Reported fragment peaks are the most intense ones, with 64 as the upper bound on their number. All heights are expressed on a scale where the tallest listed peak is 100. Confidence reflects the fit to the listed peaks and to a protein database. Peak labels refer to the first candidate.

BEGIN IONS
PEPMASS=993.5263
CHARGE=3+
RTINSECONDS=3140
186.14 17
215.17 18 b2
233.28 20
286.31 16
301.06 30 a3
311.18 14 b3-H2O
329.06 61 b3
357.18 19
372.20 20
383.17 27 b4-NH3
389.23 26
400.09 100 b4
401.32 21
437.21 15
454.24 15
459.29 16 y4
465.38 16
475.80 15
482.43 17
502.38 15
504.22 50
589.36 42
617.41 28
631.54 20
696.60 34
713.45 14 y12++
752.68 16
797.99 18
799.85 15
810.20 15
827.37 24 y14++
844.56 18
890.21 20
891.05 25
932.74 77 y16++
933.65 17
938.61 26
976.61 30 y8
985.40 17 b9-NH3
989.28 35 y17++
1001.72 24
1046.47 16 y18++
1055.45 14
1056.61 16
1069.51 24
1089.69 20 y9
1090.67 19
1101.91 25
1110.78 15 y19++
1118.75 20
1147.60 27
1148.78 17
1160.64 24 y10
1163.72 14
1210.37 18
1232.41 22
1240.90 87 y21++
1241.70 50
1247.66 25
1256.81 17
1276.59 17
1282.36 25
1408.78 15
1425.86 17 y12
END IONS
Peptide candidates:
* VDNAVPYQDLPIIDQHALFQLENVVK (prob. 0.99)
Modifications: none
Chemical formula: C136H212N34O41
Monoisotopic mass: 2977.5549 Da
Precursor error: +0.7 ppm
Backbone bonds with an ion: 14 of 25
Order taken from the database: V1-D2, P6-Y7, P11-I12, I13-D14, Q15-H16, F19-E22, N23-K26

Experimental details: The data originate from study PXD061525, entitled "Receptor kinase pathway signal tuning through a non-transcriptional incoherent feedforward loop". The sample under study is from Arabidopsis thaliana. Recorded for this sample: treatment: CLE45 peptide; material: roots; dose: 20 nM; time: 3 h treatment; extract: anti-GFP immunoprecipitate, gel lane 15-250 kDa. Protease: trypsin. MS/MS acquired on Orbitrap Fusion. Fragment tolerance: 0.5 m/z.